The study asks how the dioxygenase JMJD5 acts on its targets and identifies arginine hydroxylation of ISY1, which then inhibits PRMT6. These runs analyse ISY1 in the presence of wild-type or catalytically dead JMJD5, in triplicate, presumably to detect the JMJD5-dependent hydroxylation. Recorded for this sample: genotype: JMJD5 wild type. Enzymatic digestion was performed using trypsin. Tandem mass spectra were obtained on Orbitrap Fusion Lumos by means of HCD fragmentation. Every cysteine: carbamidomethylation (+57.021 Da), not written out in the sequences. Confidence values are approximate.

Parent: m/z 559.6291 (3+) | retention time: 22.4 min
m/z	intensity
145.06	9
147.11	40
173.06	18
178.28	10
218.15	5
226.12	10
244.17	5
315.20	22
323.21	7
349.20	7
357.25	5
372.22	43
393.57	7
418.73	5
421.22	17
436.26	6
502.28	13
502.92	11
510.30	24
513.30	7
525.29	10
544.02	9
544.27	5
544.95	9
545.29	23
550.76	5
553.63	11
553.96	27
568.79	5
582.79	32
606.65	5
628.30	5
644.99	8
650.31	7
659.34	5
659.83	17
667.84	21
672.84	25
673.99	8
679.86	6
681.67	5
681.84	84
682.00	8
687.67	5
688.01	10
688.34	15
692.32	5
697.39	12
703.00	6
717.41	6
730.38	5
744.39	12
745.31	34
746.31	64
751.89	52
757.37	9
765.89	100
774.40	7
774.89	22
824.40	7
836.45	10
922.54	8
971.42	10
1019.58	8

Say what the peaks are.
b14^2 765.89; b12^2 681.84; y1 147.11; b10^2 582.79; prec-NH3^3 553.96; b12-H2O^2 672.84; y3 315.20; b1 173.06; b7^2 421.22; y14^3 502.28; prec-H2O^3 553.63; y8 836.45; y10^2 525.29; a1 145.06; b14-NH3^2 757.37; y5 513.30; b7-NH3 824.40; y8^2 418.73; b5 628.30; y2 218.15

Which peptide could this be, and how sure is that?
#1 (carb)-EAVREGRPPEPTPAK (0.85)